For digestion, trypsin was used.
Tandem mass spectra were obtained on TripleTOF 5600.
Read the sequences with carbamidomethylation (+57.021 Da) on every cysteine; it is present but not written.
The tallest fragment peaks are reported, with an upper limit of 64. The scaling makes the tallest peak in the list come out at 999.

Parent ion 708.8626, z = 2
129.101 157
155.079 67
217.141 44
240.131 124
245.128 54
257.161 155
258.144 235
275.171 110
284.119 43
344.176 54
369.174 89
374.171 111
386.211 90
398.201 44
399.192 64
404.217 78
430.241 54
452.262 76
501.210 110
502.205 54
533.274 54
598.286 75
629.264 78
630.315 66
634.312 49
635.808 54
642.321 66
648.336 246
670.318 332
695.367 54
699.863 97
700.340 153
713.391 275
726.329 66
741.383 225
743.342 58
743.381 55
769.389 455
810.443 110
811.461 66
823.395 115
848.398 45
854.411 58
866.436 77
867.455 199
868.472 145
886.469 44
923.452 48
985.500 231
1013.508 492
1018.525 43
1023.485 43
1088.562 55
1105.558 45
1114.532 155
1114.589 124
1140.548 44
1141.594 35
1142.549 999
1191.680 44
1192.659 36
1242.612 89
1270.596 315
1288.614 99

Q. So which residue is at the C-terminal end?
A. Lysine, K.

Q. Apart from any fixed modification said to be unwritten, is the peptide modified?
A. Yes (cyclisation to pyroglutamate on the N-terminus).

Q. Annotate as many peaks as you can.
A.
y1-H2O: 129.101
int PF: 245.128
y2-H2O: 257.161
y2-NH3: 258.144
y2: 275.171
int PFE: 374.171
y3-H2O: 386.211
b4: 399.192
y3: 404.217
y7(2+): 452.262
y4-H2O: 533.274
y5-H2O: 630.315
b11(2+): 635.808
a6: 642.321
y5: 648.336
b6: 670.318
parent-H2O(2+): 699.863
parent-NH3(2+): 700.340
b7: 769.389
b8: 866.436
y7-NH3: 886.469
b9: 1013.508
y8: 1018.525
y9: 1105.558
b10: 1142.549
a11: 1242.612
b11: 1270.596

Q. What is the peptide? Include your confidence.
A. (-17.03)-QSISDRVPFEQK (prob. 99%)